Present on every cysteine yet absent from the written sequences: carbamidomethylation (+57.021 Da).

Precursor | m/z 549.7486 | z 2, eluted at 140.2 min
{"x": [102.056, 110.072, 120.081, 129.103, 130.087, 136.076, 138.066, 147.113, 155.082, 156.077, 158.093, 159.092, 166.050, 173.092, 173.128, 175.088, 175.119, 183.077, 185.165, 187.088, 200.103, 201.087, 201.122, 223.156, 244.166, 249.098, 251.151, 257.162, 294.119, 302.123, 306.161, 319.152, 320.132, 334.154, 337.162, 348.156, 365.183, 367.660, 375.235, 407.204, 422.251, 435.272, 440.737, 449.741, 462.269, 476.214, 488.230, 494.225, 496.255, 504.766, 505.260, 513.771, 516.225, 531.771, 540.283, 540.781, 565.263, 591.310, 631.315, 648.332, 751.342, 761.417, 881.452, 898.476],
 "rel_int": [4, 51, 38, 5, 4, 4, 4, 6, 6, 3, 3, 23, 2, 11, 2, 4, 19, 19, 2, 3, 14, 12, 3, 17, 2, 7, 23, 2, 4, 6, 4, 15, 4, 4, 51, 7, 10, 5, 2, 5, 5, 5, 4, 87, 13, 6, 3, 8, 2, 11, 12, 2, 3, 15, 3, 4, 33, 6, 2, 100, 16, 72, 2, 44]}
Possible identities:
#1 EAFWAEW(+31.99)K, probability 90%
PTMs: dioxidation on W7 | Calculated monoisotopic mass: 1097.4818 Da | Intensity explained: 24% | Protein: Telethonin (TCAP, O15273) | Observed mass: 1097.483 Da
Fragment assignments: a1+ 102.056; imm(F) 120.081; y1-H2O+ 129.103; y1-NH3+ 130.087; y1+ 147.113; imm(W) 159.092; a2+ 173.092; b2-H2O+ 183.077; b2+ 201.087; b3+ 348.156; y2+ 365.183; y5-NH3++ 367.660; y3-H2O+ 476.214; y3+ 494.225; b4-H2O+ 516.225; y4+ 565.263; y5+ 751.342

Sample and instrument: Sample: Homo sapiens. Sample details: run type: pooled QC; method: Q Exactive HF-X, label-free data-dependent acquisition, unfractionated. The proteins had been digested by trypsin. MS2 fragmentation method: HCD.